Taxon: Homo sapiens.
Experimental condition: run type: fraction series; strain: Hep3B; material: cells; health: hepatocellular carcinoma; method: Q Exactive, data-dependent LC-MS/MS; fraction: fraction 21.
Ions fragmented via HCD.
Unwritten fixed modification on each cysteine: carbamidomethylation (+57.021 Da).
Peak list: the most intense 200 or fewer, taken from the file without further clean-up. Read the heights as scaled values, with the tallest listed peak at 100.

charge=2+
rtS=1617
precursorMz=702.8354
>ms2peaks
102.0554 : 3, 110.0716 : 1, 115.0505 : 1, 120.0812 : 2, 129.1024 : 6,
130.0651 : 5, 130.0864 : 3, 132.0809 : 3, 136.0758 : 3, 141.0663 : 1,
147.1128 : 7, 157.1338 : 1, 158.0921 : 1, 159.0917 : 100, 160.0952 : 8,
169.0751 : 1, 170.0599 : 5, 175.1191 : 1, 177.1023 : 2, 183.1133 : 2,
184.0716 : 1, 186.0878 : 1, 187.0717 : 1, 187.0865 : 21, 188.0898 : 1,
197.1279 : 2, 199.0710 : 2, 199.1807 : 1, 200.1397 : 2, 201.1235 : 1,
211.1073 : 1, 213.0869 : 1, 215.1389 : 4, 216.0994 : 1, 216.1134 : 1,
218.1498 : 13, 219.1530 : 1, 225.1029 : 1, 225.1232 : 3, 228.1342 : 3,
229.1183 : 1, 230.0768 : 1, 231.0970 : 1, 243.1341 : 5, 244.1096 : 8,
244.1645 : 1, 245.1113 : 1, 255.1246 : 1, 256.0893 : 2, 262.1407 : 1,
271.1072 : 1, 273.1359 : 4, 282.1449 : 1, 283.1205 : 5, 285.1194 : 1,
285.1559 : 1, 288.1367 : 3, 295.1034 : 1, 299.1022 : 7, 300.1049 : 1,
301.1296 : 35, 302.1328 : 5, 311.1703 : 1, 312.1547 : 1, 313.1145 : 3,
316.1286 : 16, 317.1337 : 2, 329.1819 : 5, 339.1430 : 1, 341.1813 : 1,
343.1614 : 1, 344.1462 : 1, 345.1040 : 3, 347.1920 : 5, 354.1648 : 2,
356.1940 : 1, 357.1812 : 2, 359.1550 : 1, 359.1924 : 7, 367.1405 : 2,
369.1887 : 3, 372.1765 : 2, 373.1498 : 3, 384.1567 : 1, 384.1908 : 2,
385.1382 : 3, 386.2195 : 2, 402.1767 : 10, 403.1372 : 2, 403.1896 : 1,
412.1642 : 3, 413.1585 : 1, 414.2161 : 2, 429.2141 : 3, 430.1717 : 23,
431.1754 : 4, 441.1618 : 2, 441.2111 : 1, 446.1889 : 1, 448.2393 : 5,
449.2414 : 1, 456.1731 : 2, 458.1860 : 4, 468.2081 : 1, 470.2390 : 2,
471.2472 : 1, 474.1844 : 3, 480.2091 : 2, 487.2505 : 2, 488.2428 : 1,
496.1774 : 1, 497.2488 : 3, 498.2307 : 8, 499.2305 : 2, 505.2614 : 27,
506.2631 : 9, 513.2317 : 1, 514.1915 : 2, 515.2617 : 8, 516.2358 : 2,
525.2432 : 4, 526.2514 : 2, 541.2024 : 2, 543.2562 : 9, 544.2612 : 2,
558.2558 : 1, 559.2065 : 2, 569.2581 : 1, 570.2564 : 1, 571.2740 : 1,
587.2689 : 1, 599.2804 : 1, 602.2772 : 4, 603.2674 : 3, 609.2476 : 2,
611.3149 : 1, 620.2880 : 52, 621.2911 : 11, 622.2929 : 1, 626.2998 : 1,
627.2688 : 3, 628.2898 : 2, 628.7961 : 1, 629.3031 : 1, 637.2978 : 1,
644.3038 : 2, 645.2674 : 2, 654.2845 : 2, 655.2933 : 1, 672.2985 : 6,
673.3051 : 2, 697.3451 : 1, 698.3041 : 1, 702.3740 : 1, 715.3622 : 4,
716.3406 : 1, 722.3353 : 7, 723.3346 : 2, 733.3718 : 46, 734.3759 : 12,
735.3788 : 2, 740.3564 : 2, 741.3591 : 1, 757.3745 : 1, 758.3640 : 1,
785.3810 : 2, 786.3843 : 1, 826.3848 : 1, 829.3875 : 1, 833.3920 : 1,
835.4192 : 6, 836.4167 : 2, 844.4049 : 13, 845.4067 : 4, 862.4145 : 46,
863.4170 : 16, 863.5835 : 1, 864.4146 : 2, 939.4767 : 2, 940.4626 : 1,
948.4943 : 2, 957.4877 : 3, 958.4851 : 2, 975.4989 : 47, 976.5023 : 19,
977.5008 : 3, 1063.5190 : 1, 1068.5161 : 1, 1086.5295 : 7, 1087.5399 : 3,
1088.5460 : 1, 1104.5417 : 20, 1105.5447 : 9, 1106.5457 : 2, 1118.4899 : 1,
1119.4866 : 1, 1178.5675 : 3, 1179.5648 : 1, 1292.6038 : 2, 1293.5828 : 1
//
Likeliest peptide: GGWELELN[Deamidated]GTEAK
Confidence: 0.99
Not ruled out: none
Mods: deamidation on N8 | Formula: C61H93N15O23 | Error: -0.4 ppm | Explained intensity: 77% | Backbone bonds with an ion: 11 of 12 | From protein: Complement component 1 Q subcomponent-binding protein, mitochondrial (C1QBP, Q07021) | Taxon: Homo sapiens | Observed mass: 1403.656 Da
Fragment assignments:
y_1: 147.11
y_2: 218.15
y_3: 347.19
y_4: 448.24
y_5: 505.26
y_6: 620.29
y_7: 733.37
y_8: 862.41
y_9: 975.50
y_10: 1104.54
b_2: 115.05
b_3: 301.13
b_4: 430.17
b_5: 543.26
b_6: 672.30
b_7: 785.38
y_1-18: 129.10
y_1-17: 130.09
y_2-18: 200.14
y_2-17: 201.12
y_3-18: 329.18
y_5-18: 487.25
y_6-18: 602.28
y_6-17: 603.27
y_7-18: 715.36
y_7-17: 716.34
y_8-18: 844.40
y_9-18: 957.49
y_10-18: 1086.53
y_11-17(2+): 637.30
b_3-18: 283.12
b_4-18: 412.16
b_5-18: 525.24
b_6-18: 654.28
a_3: 273.14
a_4: 402.18
a_5: 515.26
a_6: 644.30
int. TE-18: 213.09
int. EL-28: 215.14
int. GW-28: 216.11
int. EL-18: 225.12
int. LN[Deamidated]: 229.12
int. TE: 231.10
int. EL: 243.13
int. GW: 244.11
int. WE-28: 288.14
int. TEA: 302.13
int. WE: 316.13
int. ELE-18: 354.16
int. GTEA: 359.16
int. ELE: 372.18
int. GWE: 373.15
int. WEL: 429.21
int. LELN[Deamidated]: 471.25
int. WELE: 558.26
immonium E: 102.06
immonium W: 159.09
immonium W isotope: 160.10
y_2 isotope: 219.15
int. GW isotope: 245.11
int. WE isotope: 317.13
b_4 isotope: 431.18
y_4 isotope: 449.24
y_5 isotope: 506.26
b_5-18 isotope: 526.25
b_5 isotope: 544.26
y_6 isotope: 621.29
y_6 2nd isotope: 622.29
b_6-18 isotope: 655.29
b_6 isotope: 673.31
y_7 isotope: 734.38
y_7 2nd isotope: 735.38
b_7 isotope: 786.38
y_8-18 isotope: 845.41
y_8 isotope: 863.42
y_8 2nd isotope: 864.41
y_9-18 isotope: 958.49
y_9 isotope: 976.50
y_9 2nd isotope: 977.50
y_10-18 isotope: 1087.54
y_10-18 2nd isotope: 1088.55
y_10 isotope: 1105.54
y_10 2nd isotope: 1106.55